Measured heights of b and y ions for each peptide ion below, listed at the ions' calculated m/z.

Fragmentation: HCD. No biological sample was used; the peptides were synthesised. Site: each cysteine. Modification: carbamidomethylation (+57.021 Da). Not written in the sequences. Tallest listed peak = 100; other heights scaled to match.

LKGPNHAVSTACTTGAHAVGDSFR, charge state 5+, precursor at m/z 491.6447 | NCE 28
175.119 -- 4.12 "y1"
205.113 -- 0.96 "y3++"
240.138 -- 1.19 "b7+++"
242.186 -- 13.56 "b2"
299.208 -- 0.83 "b3"
322.187 -- 2.20 "y2"
324.185 -- 7.20 "b6++"
340.672 -- 2.42 "y6++"
359.703 -- 11.19 "b7++"
373.184 -- 4.60 "y11+++"
406.867 -- 1.59 "y12+++"
409.219 -- 28.96 "y3"
444.720 -- 32.15 "y8++"
452.754 -- 12.67 "b9++"
460.210 -- 12.83 "y13+++"
480.238 -- 8.98 "y9++"
480.242 -- 8.98 "b14+++"
503.277 -- 43.33 "b10++"
508.749 -- 64.40 "y10++"
524.246 -- 5.74 "y4"
538.796 -- 52.49 "b11++"
559.273 -- 100.00 "y11++"
581.268 -- 62.70 "y5"
592.293 -- 14.26 "b18+++"
609.797 -- 90.92 "y12++"
618.811 -- 11.07 "b12++"
644.323 -- 1.28 "b20+++"
647.362 -- 3.02 "b6"
669.335 -- 3.38 "b13++"
680.336 -- 30.25 "y6"
689.812 -- 31.20 "y13++"
718.399 -- 2.40 "b7"
725.331 -- 1.40 "y14++"
748.370 -- 1.67 "b15++"
751.373 -- 29.52 "y7"
817.468 -- 3.46 "b8"
888.432 -- 8.43 "y8"
904.500 -- 1.21 "b9"
1016.491 -- 2.79 "y10"
1076.585 -- 2.16 "b11"
1117.538 -- 1.07 "y11"

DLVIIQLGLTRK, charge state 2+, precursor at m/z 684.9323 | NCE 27
147.113 -- 3.20 "y1"
229.118 -- 59.23 "b2"
303.214 -- 3.80 "y2"
328.187 -- 100.00 "b3"
404.262 -- 7.30 "y3"
408.259 -- 3.01 "y7++"
441.271 -- 57.81 "b4"
464.801 -- 15.17 "y8++"
517.346 -- 7.35 "y4"
521.343 -- 44.75 "y9++"
554.355 -- 17.25 "b5"
570.877 -- 39.60 "y10++"
574.367 -- 52.69 "y5"
627.419 -- 10.78 "y11++"
682.413 -- 10.96 "b6"
687.451 -- 38.48 "y6"
795.497 -- 6.85 "b7"
815.510 -- 61.77 "y7"
852.519 -- 2.23 "b8"
928.594 -- 62.60 "y8"
965.603 -- 0.89 "b9"
1041.678 -- 38.72 "y9"
1140.746 -- 6.24 "y10"
1222.752 -- 2.91 "b11"

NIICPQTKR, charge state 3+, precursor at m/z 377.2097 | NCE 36
175.119 -- 39.48 "y1"
228.134 -- 2.02 "b2"
303.214 -- 8.85 "y2"
315.190 -- 35.25 "y5++"
395.205 -- 9.23 "y6++"
404.262 -- 25.90 "y3"
532.320 -- 28.91 "y4"
629.373 -- 100.00 "y5"
789.404 -- 11.92 "y6"

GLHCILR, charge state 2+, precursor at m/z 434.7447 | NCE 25
171.113 -- 2.45 "b2"
175.119 -- 5.23 "y1"
288.203 -- 2.71 "y2"
308.172 -- 11.36 "b3"
349.692 -- 100.00 "y5++"
401.287 -- 7.00 "y3"
406.234 -- 5.64 "y6++"
468.202 -- 2.10 "b4"
561.318 -- 39.87 "y4"
581.286 -- 2.09 "b5"
694.370 -- 1.88 "b6"
698.377 -- 18.92 "y5"

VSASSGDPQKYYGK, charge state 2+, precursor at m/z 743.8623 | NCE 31
147.113 -- 12.11 "y1"
187.108 -- 25.22 "b2"
204.134 -- 42.55 "y2"
258.145 -- 6.57 "b3"
345.177 -- 9.14 "b4"
367.198 -- 33.72 "y3"
432.209 -- 0.99 "b5"
442.237 -- 9.09 "y7++"
479.235 -- 0.69 "b10++"
489.230 -- 0.61 "b6"
499.751 -- 0.83 "y8++"
528.261 -- 4.13 "y9++"
530.261 -- 26.46 "y4"
560.767 -- 0.65 "b11++"
571.777 -- 14.17 "y10++"
604.257 -- 21.28 "b7"
615.293 -- 38.23 "y11++"
642.299 -- 3.34 "b12++"
650.812 -- 55.18 "y12++"
658.356 -- 13.09 "y5"
694.328 -- 70.65 "y13++"
701.310 -- 0.55 "b8"
786.414 -- 1.79 "y6"
829.369 -- 4.67 "b9"
883.467 -- 100.00 "y7"
957.464 -- 4.97 "b10"
998.494 -- 9.12 "y8"
1055.516 -- 26.20 "y9"
1120.527 -- 14.33 "b11"
1142.548 -- 28.66 "y10"
1229.580 -- 23.14 "y11"
1283.590 -- 15.77 "b12"
1300.617 -- 15.65 "y12"
1340.612 -- 4.07 "b13"
1387.649 -- 5.30 "y13"

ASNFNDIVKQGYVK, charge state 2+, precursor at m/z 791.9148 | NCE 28
147.113 -- 58.94 "y1"
246.181 -- 51.07 "y2"
273.119 -- 59.67 "b3"
409.245 -- 10.09 "y3"
420.188 -- 29.25 "b4"
466.266 -- 51.61 "y4"
534.231 -- 10.49 "b5"
582.325 -- 26.83 "y10++"
594.325 -- 50.20 "y5"
649.258 -- 26.76 "b6"
655.859 -- 57.47 "y11++"
669.328 -- 28.91 "b12++"
712.880 -- 87.45 "y12++"
718.862 -- 6.86 "b13++"
722.420 -- 82.86 "y6"
756.396 -- 45.95 "y13++"
821.488 -- 100.00 "y7"
861.410 -- 18.08 "b8"
934.572 -- 54.59 "y8"
989.505 -- 12.02 "b9"
1049.599 -- 54.49 "y9"
1117.564 -- 15.69 "b10"
1163.642 -- 94.34 "y10"
1174.585 -- 16.64 "b11"
1310.710 -- 26.32 "y11"
1337.648 -- 25.49 "b12"
1436.717 -- 22.95 "b13"

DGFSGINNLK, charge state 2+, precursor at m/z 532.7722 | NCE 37
147.113 -- 16.21 "y1"
173.056 -- 19.58 "b2"
260.197 -- 14.37 "y2"
320.124 -- 16.89 "b3"
373.214 -- 3.05 "y7++"
374.240 -- 22.77 "y3"
407.156 -- 4.85 "b4"
446.748 -- 0.84 "y8++"
464.178 -- 1.25 "b5"
488.283 -- 42.14 "y4"
601.367 -- 14.75 "y5"
658.388 -- 60.89 "y6"
745.420 -- 100.00 "y7"
892.489 -- 4.13 "y8"

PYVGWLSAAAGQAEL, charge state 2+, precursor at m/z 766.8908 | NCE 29
132.102 -- 53.52 "y1"
261.123 -- 41.70 "b2"
332.182 -- 42.97 "y3"
360.192 -- 57.91 "b3"
417.213 -- 24.01 "b4"
517.262 -- 17.94 "y5"
588.299 -- 27.42 "y6"
603.293 -- 64.60 "b5"
659.336 -- 21.15 "y7"
716.377 -- 100.00 "b6"
730.373 -- 18.58 "y8"
803.409 -- 43.21 "b7"
874.446 -- 53.08 "b8"
945.483 -- 95.21 "b9"
1016.520 -- 60.45 "b10"
1073.542 -- 24.82 "b11"
1201.600 -- 49.83 "b12"
1272.637 -- 35.67 "b13"
1272.658 -- 35.67 "y13"

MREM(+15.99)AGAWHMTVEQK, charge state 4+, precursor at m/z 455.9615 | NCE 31
147.113 -- 41.85 "y1"
209.099 -- 11.87 "b3++"
275.171 -- 54.93 "y2"
282.617 -- 49.29 "b4++"
288.149 -- 29.35 "b2"
318.136 -- 8.65 "b5++"
404.214 -- 13.24 "y3"
417.191 -- 92.24 "b3"
436.718 -- 84.52 "y7++"
503.282 -- 22.83 "y4"
529.758 -- 43.14 "y8++"
543.734 -- 8.82 "b9++"
563.933 -- 53.61 "y14+++"
564.227 -- 51.90 "b4"
565.277 -- 31.08 "y9++"
593.787 -- 100.00 "y10++"
604.330 -- 85.35 "y5"
629.306 -- 58.11 "y11++"
659.778 -- 10.96 "b11++"
735.371 -- 83.45 "y6"
872.429 -- 57.03 "y7"

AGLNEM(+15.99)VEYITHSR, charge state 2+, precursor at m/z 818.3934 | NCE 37
129.066 -- 5.45 "b2"
175.119 -- 26.78 "y1"
242.150 -- 15.78 "b3"
262.151 -- 32.35 "y2"
356.193 -- 8.26 "b4"
399.210 -- 36.94 "y3"
485.235 -- 10.09 "b5"
500.258 -- 68.90 "y4"
613.342 -- 40.94 "y5"
731.338 -- 2.28 "b13++"
731.339 -- 2.28 "b7"
776.405 -- 84.03 "y6"
860.382 -- 3.07 "b8"
905.448 -- 100.00 "y7"
1004.516 -- 74.61 "y8"
1151.551 -- 7.07 "y9"
1280.594 -- 3.57 "y10"

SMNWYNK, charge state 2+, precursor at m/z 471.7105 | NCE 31
147.113 -- 23.69 "y1"
219.080 -- 32.81 "b2"
261.156 -- 61.33 "y2"
333.123 -- 10.30 "b3"
362.674 -- 2.17 "y5++"
424.219 -- 53.76 "y3"
519.202 -- 3.59 "b4"
610.298 -- 40.67 "y4"
724.341 -- 100.00 "y5"
855.382 -- 8.48 "y6"

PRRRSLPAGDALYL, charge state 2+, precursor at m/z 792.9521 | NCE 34
254.161 -- 7.63 "b2"
295.165 -- 10.68 "y2"
410.262 -- 7.28 "b3"
467.788 -- 2.71 "b8++"
496.299 -- 14.09 "b9++"
553.812 -- 100.00 "b10++"
566.363 -- 4.38 "b4"
589.331 -- 11.08 "b11++"
645.873 -- 11.67 "b12++"
666.375 -- 2.23 "y12++"
727.405 -- 25.83 "b13++"
744.426 -- 9.73 "y13++"
766.479 -- 3.13 "b6"
819.425 -- 6.74 "y8"
932.509 -- 2.94 "y9"
1175.642 -- 6.25 "y11"
1331.743 -- 4.24 "y12"

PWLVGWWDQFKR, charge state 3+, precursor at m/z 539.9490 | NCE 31
175.119 -- 27.73 "y1"
284.139 -- 94.29 "b2"
289.674 -- 4.83 "y4++"
303.214 -- 9.87 "y2"
347.188 -- 9.29 "y5++"
397.223 -- 41.75 "b3"
440.227 -- 32.98 "y6++"
450.282 -- 24.90 "y3"
496.292 -- 12.72 "b4"
533.267 -- 19.56 "y7++"
553.313 -- 14.51 "b5"
561.778 -- 77.78 "y8++"
578.341 -- 48.51 "y4"
611.312 -- 76.12 "y9++"
667.854 -- 71.04 "y10++"
693.368 -- 100.00 "y5"
739.393 -- 18.62 "b6"
760.893 -- 36.25 "y11++"
879.447 -- 83.50 "y6"
1065.526 -- 12.92 "y7"
1122.548 -- 60.89 "y8"
1221.616 -- 20.91 "y9"
1334.700 -- 1.70 "y10"

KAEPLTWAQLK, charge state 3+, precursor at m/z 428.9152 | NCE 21
147.113 -- 17.58 "y1"
260.197 -- 9.27 "y2"
320.687 -- 16.05 "b6++"
323.190 -- 29.42 "y5++"
329.182 -- 14.98 "b3"
373.713 -- 25.51 "y6++"
388.255 -- 9.52 "y3"
426.235 -- 58.69 "b4"
459.293 -- 68.60 "y4"
539.319 -- 78.47 "b5"
569.816 -- 7.81 "b10++"
640.366 -- 40.89 "b6"
645.372 -- 100.00 "y5"
746.420 -- 52.20 "y6"